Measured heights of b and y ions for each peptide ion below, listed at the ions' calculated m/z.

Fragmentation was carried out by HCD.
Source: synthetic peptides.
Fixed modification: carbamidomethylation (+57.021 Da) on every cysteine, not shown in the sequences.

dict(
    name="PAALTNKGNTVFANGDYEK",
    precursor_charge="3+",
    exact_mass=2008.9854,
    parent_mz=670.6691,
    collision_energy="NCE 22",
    mz_values=[943.416, 169.097, 534.296, 240.134, 484.762, 796.347, 353.218, 472.211, 921.455, 725.310, 829.394, 607.830, 439.219, 956.974, 611.267, 885.936, 643.349, 147.113, 454.266, 434.238, 1067.584, 1042.484, 778.871, 568.309, 968.516, 276.155, 786.394, 700.370, 696.404, 867.468, 1314.596, 1143.532, 398.677, 721.849, 554.246, 377.216, 932.447, 572.269, 1214.653, 348.706, 363.159, 220.113],
    intensity_values=[100, 98, 90, 70, 52, 45, 44, 43, 43, 34, 30, 26, 19, 18, 15, 14, 14, 14, 14, 11, 10, 10, 7, 7, 6, 6, 6, 5, 5, 4, 3, 3, 3, 3, 2, 2, 2, 2, 1, 1, 1, 1],
    annotation=["y8+", "b2+", "b11++", "b3+", "b10++", "y7+", "b4+", "y8++", "y17++", "y6+", "y15++", "b12++", "y3+", "y18++", "y5+", "y16++", "b13++", "y1+", "b5+", "b9++", "b11+", "y9+", "y14++", "b6+", "b10+", "y2+", "b16++", "b14++", "b7+", "b9+", "y12+", "y10+", "y7++", "y13++", "y4+", "b8++", "b18++", "y10++", "b12+", "b7++", "y6++", "y3++"]
)

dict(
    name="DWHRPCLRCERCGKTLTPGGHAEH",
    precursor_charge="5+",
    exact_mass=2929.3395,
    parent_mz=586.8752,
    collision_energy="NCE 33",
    mz_values=[156.077, 352.659, 704.311, 607.258, 743.019, 356.156, 247.111, 550.237, 709.337, 813.384, 275.622, 493.215, 671.642, 285.119, 794.377, 403.183, 304.133, 637.959, 775.370, 595.261, 595.274, 693.671, 561.275, 439.172, 298.140, 655.976, 705.811, 522.910, 302.114, 269.124],
    intensity_values=[100, 76, 42, 31, 20, 18, 18, 15, 13, 11, 10, 8, 7, 6, 6, 4, 4, 4, 4, 3, 3, 3, 3, 3, 2, 2, 2, 2, 1, 1],
    annotation=["y1+", "y7++", "y7+", "y6+", "b17+++", "y3+", "y4++", "y5+", "b16+++", "b20+++", "y5++", "y4+", "b15+++", "y2+", "b19+++", "y8++", "y6++", "b14+++", "b18+++", "b13+++", "b4+", "y18+++", "b8++", "b3+", "b4++", "y17+++", "b10++", "b11+++", "b2+", "y8+++"]
)

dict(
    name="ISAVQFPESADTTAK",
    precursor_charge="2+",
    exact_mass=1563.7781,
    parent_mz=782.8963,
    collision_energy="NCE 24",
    mz_values=[919.437, 1066.505, 1194.564, 272.160, 371.229, 646.356, 499.287, 597.786, 460.222, 201.123, 693.341, 1293.632, 420.245, 533.756, 647.320, 822.384, 535.272, 682.838, 606.309, 726.354, 1364.669, 319.198, 218.150, 147.113, 1451.701, 743.409, 872.451, 1347.643, 1145.547, 1246.595, 1030.520, 1418.680, 959.483],
    intensity_values=[100, 47, 27, 27, 23, 19, 17, 6, 6, 5, 5, 4, 4, 3, 3, 3, 3, 3, 3, 2, 2, 2, 2, 1, 1, 1, 1, 1, 1, 1, 1, 1, 1],
    annotation=["y9+", "y10+", "y11+", "b3+", "b4+", "b6+", "b5+", "y11++", "y9++", "b2+", "y7+", "y12+", "y4+", "y10++", "y12++", "y8+", "y5+", "y13++", "y6+", "y14++", "y13+", "y3+", "y2+", "y1+", "y14+", "b7+", "b8+", "b13+", "b11+", "b12+", "b10+", "b14+", "b9+"]
)

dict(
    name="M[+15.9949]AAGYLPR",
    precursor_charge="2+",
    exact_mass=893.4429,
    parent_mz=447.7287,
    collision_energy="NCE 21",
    mz_values=[605.341, 676.378, 219.080, 290.117, 385.256, 272.172, 747.415, 548.319, 510.202, 347.138, 623.286, 338.692, 175.119, 374.211, 274.663, 720.339, 303.174],
    intensity_values=[100, 99, 82, 40, 28, 26, 17, 16, 7, 6, 5, 3, 2, 1, 1, 1, 1],
    annotation=["y5+", "y6+", "b2+", "b3+", "y3+", "y2+", "y7+", "y4+", "b5+", "b4+", "b6+", "y6++", "y1+", "y7++", "y4++", "b7+", "y5++"]
)

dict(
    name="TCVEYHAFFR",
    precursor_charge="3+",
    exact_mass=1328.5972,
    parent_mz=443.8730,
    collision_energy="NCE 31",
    mz_values=[540.293, 339.180, 677.352, 534.767, 840.415, 420.711, 469.256, 969.458, 485.233, 614.782, 262.086, 175.119, 322.187, 361.154, 490.197, 395.663, 1068.526, 431.182],
    intensity_values=[100, 62, 52, 52, 44, 42, 34, 34, 30, 24, 22, 17, 11, 3, 3, 2, 2, 2],
    annotation=["y4+", "y5++", "y5+", "y8++", "y6+", "y6++", "y3+", "y7+", "y7++", "y9++", "b2+", "y1+", "y2+", "b3+", "b4+", "b6++", "y8+", "b7++"]
)

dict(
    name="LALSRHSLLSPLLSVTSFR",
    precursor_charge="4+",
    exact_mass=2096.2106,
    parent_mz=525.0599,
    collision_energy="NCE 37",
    mz_values=[510.267, 696.367, 539.822, 588.348, 644.890, 609.336, 409.219, 496.306, 439.764, 383.222, 1078.637, 175.119, 991.605, 878.521, 809.452, 322.187, 185.128, 765.437, 701.432],
    intensity_values=[100, 71, 68, 35, 32, 30, 28, 27, 27, 19, 19, 18, 15, 13, 13, 8, 7, 6, 3],
    annotation=["y4+", "y6+", "b10++", "b11++", "b12++", "y5+", "y3+", "b9++", "b8++", "b7++", "b10+", "y1+", "b9+", "b8+", "y7+", "y2+", "b2+", "b7+", "b13++"]
)

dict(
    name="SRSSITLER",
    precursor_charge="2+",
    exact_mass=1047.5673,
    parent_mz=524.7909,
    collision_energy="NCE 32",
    mz_values=[175.119, 805.441, 874.463, 745.420, 718.409, 632.336, 518.293, 631.377, 244.140, 531.289, 481.275, 304.162, 417.246, 331.172],
    intensity_values=[100, 73, 52, 28, 24, 23, 23, 12, 11, 11, 7, 6, 4, 4],
    annotation=["y1+", "y7+", "b8+", "b7+", "y6+", "b6+", "y4+", "y5+", "b2+", "b5+", "y8++", "y2+", "y3+", "b3+"]
)

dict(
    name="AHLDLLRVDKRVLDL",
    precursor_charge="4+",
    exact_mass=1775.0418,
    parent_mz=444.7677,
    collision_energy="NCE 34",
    mz_values=[209.103, 132.102, 548.990, 727.938, 439.930, 322.187, 247.129, 437.214, 670.425, 613.883, 663.382, 510.647, 517.293, 472.953, 743.477, 372.242, 569.009, 410.245, 557.341, 550.298, 615.382, 523.323, 784.480, 447.286, 659.391, 219.111, 581.341, 485.628],
    intensity_values=[100, 35, 17, 15, 12, 11, 9, 8, 8, 8, 6, 5, 4, 4, 3, 3, 2, 2, 2, 2, 2, 1, 1, 1, 1, 1, 1, 1],
    annotation=["b2+", "y1+", "b14+++", "y12++", "b11+++", "b3+", "y2+", "b4+", "y11++", "y10++", "b6+", "b13+++", "b9++", "b12+++", "y6+", "y6++", "y14+++", "b7++", "y9++", "b5+", "y5+", "y13+++", "y13++", "y11+++", "b11++", "b4++", "b10++", "y12+++"]
)

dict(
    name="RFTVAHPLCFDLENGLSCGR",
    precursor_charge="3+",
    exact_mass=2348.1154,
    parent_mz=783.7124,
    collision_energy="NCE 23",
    mz_values=[819.374, 712.389, 672.830, 461.767, 793.893, 763.352, 729.372, 541.782, 892.394, 1005.478, 356.698, 1427.604, 479.203, 850.914, 649.309, 575.330, 1120.505, 1267.574, 935.967, 615.316, 175.119, 232.140],
    intensity_values=[100, 92, 51, 48, 44, 36, 35, 29, 25, 24, 24, 23, 19, 18, 18, 10, 9, 8, 8, 7, 5, 5],
    annotation=["y14++", "b6+", "b11++", "b8++", "b13++", "y7+", "b12++", "b9++", "y8+", "y9+", "b6++", "y12+", "y4+", "b14++", "y6+", "b5+", "y10+", "y11+", "b16++", "b10++", "y1+", "y2+"]
)

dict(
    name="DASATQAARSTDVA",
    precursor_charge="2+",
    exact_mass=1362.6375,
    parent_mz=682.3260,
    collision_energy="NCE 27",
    mz_values=[1175.529, 588.268, 1019.512, 790.405, 918.464, 719.368, 274.103, 187.071, 189.123, 648.331, 637.802, 872.422, 446.188, 1060.502, 345.140, 1090.549, 645.284, 574.247, 1177.581, 716.321, 959.454, 530.755, 436.715, 304.150, 510.259, 480.231],
    intensity_values=[100, 69, 61, 51, 50, 40, 34, 33, 30, 26, 20, 19, 19, 18, 18, 15, 14, 10, 8, 7, 7, 6, 5, 5, 5, 5],
    annotation=["b12+", "b12++", "y10+", "y8+", "y9+", "y7+", "b3+", "b2+", "y2+", "y6+", "b13++", "b9+", "b5+", "b11+", "b4+", "y11+", "b7+", "b6+", "y12+", "b8+", "b10+", "b11++", "b9++", "y3+", "y10++", "b10++"]
)

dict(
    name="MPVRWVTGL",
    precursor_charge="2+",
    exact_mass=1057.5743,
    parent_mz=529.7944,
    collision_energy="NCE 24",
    mz_values=[927.541, 464.274, 769.418, 870.465, 290.171, 189.123, 435.736, 830.488, 731.420, 132.102, 328.169, 484.270, 385.213, 229.101, 670.349, 575.319],
    intensity_values=[100, 92, 71, 49, 46, 41, 30, 25, 18, 15, 8, 8, 8, 8, 4, 4],
    annotation=["y8+", "y8++", "b6+", "b7+", "y3+", "y2+", "b7++", "y7+", "y6+", "y1+", "b3+", "b4+", "b6++", "b2+", "b5+", "y5+"]
)

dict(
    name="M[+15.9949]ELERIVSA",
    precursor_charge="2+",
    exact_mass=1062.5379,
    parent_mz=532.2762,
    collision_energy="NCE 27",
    mz_values=[177.087, 887.466, 787.467, 394.702, 788.397, 674.383, 444.236, 487.752, 277.085, 390.169, 545.341, 916.510, 338.160, 276.155, 675.313, 974.498, 519.212, 394.237, 389.239],
    intensity_values=[100, 82, 76, 67, 52, 49, 46, 37, 35, 25, 16, 16, 13, 11, 11, 5, 4, 2, 1],
    annotation=["y2+", "b7+", "y7+", "b6++", "b6+", "y6+", "b7++", "b8++", "b2+", "b3+", "y5+", "y8+", "b5++", "y3+", "b5+", "b8+", "b4+", "y7++", "y4+"]
)

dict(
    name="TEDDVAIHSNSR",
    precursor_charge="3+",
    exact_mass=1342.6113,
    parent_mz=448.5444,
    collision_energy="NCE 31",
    mz_values=[600.285, 557.268, 463.226, 784.406, 392.707, 713.369, 300.646, 442.241, 231.098, 621.789, 175.119, 499.754, 357.188, 376.194, 883.474, 346.124, 262.151],
    intensity_values=[100, 88, 54, 48, 40, 40, 37, 34, 33, 25, 22, 19, 19, 7, 5, 4, 4],
    annotation=["y5+", "y10++", "y4+", "y7+", "y7++", "y6+", "y5++", "y8++", "b2+", "y11++", "y1+", "y9++", "y6++", "y3+", "y8+", "b3+", "y2+"]
)

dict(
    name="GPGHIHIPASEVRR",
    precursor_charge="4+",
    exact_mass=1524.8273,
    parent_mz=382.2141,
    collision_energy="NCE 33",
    mz_values=[407.730, 599.305, 175.119, 300.156, 359.204, 215.648, 464.272, 532.802, 399.212, 272.156, 814.453, 589.344, 323.685, 462.246, 646.363, 717.400, 457.925, 349.162, 405.224, 155.081, 430.288, 438.918, 490.276, 356.698, 712.389, 559.331, 393.232, 280.169, 366.189, 212.103, 331.220],
    intensity_values=[100, 20, 13, 12, 12, 10, 9, 8, 8, 7, 6, 5, 5, 4, 4, 4, 4, 3, 3, 3, 2, 2, 2, 2, 2, 1, 1, 1, 1, 1, 1],
    annotation=["y7++", "b6+", "y1+", "b6++", "y6++", "y3++", "y8++", "y9++", "b12+++", "y7+++", "y7+", "y10++", "y5++", "b5+", "y5+", "y6+", "y12+++", "b4+", "b8++", "b2+", "y3+", "y11+++", "y13+++", "b7++", "b7+", "y4+", "y10+++", "y4++", "b11+++", "b3+", "y2+"]
)